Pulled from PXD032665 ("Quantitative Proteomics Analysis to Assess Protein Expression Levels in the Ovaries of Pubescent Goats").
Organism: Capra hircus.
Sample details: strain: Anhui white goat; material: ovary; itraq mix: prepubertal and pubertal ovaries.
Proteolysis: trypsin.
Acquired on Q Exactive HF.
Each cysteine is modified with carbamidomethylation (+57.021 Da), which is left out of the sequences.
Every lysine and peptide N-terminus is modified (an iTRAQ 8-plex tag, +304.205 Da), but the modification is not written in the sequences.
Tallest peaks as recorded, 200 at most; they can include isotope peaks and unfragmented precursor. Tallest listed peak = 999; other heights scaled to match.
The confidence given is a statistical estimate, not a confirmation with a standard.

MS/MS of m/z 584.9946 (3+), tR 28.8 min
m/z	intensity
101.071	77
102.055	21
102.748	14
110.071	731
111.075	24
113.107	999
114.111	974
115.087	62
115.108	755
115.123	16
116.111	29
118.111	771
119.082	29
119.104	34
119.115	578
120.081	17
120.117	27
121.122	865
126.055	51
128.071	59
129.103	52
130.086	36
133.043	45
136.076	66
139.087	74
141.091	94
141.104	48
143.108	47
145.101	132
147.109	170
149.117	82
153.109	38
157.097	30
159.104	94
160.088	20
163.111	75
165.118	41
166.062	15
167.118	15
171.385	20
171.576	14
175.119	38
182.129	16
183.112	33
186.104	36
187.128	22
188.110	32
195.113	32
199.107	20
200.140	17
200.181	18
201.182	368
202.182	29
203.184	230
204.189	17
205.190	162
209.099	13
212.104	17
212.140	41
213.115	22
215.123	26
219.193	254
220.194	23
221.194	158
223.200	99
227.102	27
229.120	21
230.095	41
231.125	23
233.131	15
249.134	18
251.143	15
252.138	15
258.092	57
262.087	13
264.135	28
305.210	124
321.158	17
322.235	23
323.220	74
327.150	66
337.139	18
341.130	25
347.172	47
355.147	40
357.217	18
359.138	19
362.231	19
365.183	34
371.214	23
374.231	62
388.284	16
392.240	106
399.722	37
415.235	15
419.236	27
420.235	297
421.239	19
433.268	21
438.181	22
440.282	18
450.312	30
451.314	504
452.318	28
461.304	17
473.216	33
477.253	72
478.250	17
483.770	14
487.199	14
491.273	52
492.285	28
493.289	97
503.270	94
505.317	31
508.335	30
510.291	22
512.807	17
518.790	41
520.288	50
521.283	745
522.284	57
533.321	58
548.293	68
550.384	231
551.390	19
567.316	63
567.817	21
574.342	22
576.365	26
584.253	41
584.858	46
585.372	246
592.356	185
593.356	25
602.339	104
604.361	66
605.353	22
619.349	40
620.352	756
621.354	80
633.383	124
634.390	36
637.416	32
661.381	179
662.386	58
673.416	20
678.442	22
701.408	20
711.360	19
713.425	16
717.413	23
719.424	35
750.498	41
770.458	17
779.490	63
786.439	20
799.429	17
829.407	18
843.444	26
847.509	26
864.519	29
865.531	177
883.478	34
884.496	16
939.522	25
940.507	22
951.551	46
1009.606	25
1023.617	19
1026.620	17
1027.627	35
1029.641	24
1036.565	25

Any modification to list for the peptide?
None.

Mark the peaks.
101.07 [immonium Q] | 102.06 [immonium E] | 113.11 [reporter ion] | 114.11 [reporter ion] | 115.11 [reporter ion] | 115.12 [reporter ion] | 116.11 [reporter ion] | 118.11 [reporter ion] | 119.10 [reporter ion] | 119.12 [reporter ion] | 120.12 [reporter ion] | 121.12 [reporter ion] | 133.04 [immonium C(cam)] | 305.21 [cleaved tag] | 359.14 [int PCT] | 392.24 [b1] | 451.31 [y1] | 452.32 [y1 13C] | 493.29 [a2] | 503.27 [b2-H2O] | 518.79 [y6^2] | 521.28 [b2] | 522.28 [b2 13C] | 550.38 [y2] | 551.39 [y2 13C] | 567.32 [y7^2] | 567.82 [y7^2 13C] | 592.36 [a3] | 593.36 [a3 13C] | 602.34 [b3-H2O] | 620.35 [b3] | 621.35 [b3 13C] | 678.44 [y3] | 717.41 [b4] | 779.49 [y4] | 939.52 [y5] | 1036.57 [y6]

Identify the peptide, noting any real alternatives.
1) SEVPPCTQVK (prob. 99%)

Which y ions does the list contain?
y1, y2, y3, y4, y5, y6 and y7.

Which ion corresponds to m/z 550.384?
You are looking at y2 at m/z 550.384, which corresponds to the last 2 residues (VK), charge 1+.

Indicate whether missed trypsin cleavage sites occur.
Zero missed sites.